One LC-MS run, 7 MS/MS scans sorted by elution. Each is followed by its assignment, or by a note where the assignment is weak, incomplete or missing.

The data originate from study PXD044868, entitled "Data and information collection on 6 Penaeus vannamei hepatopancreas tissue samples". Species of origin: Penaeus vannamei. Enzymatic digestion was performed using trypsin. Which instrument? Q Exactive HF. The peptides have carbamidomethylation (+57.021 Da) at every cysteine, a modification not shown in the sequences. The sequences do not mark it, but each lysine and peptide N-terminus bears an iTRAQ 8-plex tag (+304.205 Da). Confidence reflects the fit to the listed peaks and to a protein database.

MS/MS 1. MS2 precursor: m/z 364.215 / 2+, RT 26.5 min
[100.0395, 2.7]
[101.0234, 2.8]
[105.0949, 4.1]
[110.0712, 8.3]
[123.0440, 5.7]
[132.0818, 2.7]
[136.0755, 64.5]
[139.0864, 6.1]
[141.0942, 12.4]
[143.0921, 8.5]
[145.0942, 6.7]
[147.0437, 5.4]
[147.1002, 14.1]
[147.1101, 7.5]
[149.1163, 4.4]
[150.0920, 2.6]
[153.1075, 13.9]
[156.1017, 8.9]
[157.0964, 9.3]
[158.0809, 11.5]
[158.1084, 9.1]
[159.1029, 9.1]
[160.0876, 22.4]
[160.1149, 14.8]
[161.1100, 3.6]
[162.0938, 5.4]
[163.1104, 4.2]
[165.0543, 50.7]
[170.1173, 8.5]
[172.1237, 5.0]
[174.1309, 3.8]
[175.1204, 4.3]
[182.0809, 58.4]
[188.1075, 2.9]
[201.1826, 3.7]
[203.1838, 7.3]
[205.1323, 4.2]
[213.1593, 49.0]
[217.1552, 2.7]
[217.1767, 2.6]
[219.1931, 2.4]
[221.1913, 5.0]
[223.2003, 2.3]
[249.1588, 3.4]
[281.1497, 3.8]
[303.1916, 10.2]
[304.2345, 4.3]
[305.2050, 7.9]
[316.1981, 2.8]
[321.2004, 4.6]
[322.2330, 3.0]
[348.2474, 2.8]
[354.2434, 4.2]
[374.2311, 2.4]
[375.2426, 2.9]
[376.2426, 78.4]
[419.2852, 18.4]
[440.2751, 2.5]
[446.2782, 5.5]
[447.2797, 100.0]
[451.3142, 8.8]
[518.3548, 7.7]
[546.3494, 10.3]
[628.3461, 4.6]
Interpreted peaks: no ion series assigned
Proposed peptides: no reliable match

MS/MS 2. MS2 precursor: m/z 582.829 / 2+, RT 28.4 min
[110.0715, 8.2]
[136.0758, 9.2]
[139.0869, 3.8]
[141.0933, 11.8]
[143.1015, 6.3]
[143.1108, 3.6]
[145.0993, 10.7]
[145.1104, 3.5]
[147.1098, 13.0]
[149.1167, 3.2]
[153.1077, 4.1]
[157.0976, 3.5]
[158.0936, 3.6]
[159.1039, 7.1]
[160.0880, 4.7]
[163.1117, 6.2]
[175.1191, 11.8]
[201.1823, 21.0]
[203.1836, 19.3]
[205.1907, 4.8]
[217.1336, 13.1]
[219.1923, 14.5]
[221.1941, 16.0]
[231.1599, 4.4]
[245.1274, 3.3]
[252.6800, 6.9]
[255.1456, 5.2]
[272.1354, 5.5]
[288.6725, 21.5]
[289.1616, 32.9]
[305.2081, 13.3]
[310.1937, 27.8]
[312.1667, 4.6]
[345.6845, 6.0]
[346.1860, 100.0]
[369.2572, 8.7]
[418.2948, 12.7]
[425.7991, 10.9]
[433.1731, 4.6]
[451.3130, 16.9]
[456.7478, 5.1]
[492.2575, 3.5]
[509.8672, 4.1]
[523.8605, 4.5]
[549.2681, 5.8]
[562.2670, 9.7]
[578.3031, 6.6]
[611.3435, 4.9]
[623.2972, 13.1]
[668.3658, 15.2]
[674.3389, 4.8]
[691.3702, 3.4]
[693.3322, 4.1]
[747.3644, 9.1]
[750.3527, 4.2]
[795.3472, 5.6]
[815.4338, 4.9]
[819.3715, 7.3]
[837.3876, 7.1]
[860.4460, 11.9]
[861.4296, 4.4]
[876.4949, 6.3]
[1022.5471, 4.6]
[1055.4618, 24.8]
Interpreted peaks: no ion series assigned
Proposed peptides: unknown
Seems to contain ions of: RDDPYGDMYGPR/3 at m/z 582.61, with y1 175.1191, y4 492.2575, y5 623.2972, b3 691.3702, y7 795.3472, y9 1055.4618

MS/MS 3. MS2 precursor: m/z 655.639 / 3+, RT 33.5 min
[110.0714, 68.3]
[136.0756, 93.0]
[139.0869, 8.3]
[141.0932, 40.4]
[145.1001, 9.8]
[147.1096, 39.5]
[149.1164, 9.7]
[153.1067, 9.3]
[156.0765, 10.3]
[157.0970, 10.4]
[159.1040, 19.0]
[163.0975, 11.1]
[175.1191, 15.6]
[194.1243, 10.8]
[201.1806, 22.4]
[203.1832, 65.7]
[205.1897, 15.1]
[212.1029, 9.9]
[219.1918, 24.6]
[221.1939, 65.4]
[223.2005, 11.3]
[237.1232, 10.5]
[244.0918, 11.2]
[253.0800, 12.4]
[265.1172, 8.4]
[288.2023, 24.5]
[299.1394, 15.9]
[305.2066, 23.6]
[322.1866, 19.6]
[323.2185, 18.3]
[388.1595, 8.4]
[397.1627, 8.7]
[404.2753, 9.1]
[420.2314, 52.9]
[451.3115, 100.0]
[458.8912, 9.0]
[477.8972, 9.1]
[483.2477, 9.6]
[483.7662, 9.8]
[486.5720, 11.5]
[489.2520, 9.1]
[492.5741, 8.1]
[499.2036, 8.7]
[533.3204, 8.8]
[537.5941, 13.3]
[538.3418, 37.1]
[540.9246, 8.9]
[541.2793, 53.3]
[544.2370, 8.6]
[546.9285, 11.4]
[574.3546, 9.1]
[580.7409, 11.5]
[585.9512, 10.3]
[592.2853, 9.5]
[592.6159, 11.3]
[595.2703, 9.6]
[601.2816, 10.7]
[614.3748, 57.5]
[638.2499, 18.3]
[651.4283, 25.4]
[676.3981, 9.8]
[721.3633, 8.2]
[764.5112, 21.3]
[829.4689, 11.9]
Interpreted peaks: no ion series assigned
Proposed peptides: no peptide assigned

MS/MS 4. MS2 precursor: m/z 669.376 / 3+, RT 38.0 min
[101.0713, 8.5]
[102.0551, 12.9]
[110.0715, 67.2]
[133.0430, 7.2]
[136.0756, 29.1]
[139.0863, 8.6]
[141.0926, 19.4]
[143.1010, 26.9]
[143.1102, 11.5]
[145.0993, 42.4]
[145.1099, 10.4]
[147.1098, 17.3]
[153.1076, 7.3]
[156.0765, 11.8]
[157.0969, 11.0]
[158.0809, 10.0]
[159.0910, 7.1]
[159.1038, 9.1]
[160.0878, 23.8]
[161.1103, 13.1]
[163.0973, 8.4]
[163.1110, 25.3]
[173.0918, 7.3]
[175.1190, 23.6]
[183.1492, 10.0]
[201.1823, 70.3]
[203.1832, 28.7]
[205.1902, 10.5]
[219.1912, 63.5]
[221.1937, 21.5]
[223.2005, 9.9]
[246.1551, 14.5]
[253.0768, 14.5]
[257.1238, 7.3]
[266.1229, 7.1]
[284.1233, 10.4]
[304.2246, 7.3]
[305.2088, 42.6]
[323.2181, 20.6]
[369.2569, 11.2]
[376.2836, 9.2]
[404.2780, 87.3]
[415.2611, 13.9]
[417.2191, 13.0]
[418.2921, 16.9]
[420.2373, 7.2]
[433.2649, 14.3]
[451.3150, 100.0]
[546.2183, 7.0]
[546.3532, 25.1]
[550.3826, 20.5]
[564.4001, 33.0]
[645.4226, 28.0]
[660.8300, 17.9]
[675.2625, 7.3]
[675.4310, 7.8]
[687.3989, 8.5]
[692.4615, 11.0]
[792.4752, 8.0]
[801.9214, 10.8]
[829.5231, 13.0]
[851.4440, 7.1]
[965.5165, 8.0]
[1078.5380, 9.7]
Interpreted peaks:
y1 +K	451.3150
y2 +L	564.4001
y3 +Q	692.4615
y4 +H	829.5231
y4^2+	415.2611
y11^2+	801.9214
b1 +V	404.2780
b4 +PAD	687.3989
b7 +FDE	1078.5380
y3-NH3	675.4310
a1	376.2836
internal PAD	284.1233
internal PADFD	546.2183
internal PADFDE	675.2625
imm Q	101.0713
imm E	102.0551
imm H	110.0715
tag ion	305.2088
Proposed peptides:
1. VPADFDEVHQLK: good, 95%
Elemental formula: C77[13C]14H144N22[15N]2O26

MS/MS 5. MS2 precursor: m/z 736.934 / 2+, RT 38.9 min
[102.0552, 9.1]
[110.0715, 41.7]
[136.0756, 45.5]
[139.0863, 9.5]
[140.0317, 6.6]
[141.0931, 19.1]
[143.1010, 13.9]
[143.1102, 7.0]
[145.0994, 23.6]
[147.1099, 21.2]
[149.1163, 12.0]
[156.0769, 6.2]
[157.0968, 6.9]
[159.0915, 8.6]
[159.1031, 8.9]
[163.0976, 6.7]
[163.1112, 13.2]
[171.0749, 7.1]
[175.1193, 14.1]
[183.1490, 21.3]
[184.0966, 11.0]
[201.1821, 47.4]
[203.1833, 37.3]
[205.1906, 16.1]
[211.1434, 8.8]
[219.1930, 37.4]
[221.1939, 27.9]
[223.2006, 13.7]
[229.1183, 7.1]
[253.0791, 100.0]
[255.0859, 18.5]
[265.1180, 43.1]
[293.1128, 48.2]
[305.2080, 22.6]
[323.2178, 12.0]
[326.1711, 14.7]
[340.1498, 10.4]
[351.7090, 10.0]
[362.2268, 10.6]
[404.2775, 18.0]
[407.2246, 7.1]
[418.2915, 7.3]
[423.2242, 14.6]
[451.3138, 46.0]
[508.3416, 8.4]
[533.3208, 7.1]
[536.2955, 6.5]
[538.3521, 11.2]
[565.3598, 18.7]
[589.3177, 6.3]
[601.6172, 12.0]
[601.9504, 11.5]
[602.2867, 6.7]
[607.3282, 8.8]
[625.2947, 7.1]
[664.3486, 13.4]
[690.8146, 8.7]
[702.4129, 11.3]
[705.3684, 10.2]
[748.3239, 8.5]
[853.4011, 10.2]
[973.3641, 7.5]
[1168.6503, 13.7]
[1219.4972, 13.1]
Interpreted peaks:
y1 +K	451.3138
y2 +G	508.3416
b1 +V	404.2775
b2 +E	533.3208
b4 +GD	705.3684
imm E	102.0552
Proposed peptides:
1. VEGDFLGK: fair, 65%

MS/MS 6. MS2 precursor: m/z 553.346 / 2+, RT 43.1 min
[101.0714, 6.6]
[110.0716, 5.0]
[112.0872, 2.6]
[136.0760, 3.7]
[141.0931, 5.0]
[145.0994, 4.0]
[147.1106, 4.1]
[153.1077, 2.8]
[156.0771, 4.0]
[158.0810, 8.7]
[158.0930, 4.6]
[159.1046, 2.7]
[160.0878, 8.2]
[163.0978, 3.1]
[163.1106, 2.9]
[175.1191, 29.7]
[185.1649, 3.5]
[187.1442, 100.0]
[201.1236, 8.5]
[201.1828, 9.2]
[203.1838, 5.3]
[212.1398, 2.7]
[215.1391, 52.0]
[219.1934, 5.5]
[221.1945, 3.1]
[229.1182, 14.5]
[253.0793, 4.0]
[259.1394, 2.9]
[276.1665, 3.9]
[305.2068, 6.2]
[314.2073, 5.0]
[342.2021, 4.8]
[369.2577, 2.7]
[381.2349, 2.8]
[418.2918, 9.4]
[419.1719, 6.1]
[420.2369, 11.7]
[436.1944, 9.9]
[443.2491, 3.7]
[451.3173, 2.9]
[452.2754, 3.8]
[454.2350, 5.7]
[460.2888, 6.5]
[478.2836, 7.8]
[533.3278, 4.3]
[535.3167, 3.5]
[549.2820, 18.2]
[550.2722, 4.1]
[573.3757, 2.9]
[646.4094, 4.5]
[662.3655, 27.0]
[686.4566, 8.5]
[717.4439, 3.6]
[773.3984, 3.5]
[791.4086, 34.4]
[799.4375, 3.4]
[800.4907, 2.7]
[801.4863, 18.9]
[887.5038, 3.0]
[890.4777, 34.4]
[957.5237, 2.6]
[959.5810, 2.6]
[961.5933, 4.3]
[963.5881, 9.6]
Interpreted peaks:
y1 +R	175.1191
y4 +ATI	460.2888
y5 +I	573.3757
y6 +I	686.4566
b1 +D	420.2369
b2 +I	533.3278
b3 +I	646.4094
b4 +A	717.4439
y1-NH3	158.0930
b5-H2O	800.4907
imm R-NH3	112.0872
Proposed peptides:
1. DIIATIR: tentative, 45%
2. DILATLR: speculative, 20%
The sequence fits with Ile and with Leu.

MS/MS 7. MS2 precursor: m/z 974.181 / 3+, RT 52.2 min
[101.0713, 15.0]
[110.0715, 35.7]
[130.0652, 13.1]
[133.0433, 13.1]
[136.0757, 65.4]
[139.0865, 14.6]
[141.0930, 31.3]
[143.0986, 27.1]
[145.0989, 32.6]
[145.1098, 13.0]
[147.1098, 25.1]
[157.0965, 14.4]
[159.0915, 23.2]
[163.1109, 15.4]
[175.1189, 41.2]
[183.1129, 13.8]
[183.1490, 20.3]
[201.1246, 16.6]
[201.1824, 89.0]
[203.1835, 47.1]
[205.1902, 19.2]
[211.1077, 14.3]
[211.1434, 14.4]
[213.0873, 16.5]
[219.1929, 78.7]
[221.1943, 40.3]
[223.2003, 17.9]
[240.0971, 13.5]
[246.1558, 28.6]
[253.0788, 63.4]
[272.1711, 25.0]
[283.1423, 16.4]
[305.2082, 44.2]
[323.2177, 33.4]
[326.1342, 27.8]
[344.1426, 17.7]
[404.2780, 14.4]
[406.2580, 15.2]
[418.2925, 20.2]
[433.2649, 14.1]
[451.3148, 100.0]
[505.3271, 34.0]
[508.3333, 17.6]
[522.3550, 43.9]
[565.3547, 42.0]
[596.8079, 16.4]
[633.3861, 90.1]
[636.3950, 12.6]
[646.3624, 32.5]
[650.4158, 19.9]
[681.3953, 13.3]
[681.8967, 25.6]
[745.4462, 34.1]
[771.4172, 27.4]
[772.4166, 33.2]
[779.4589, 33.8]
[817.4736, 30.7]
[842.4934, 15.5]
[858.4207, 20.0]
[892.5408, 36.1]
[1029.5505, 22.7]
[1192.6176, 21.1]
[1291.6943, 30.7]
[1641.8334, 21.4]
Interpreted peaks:
y1 +K	451.3148
y2 +A	522.3550
y3 +Q	650.4158
y4 +E	779.4589
y5 +L	892.5408
b1 +T	406.2580
b2 +V	505.3271
b3 +Q	633.3861
b5 +PS	817.4736
b7 +PD	1029.5505
b8 +Y	1192.6176
b9 +V	1291.6943
imm Q	101.0713
imm C(cam)	133.0433
imm Y	136.0757
Proposed peptides:
1. TVQPSPDYVSCTEFLLEQAK: firm, 99%
Elemental formula: C116[13C]14H206N30[15N]2O41S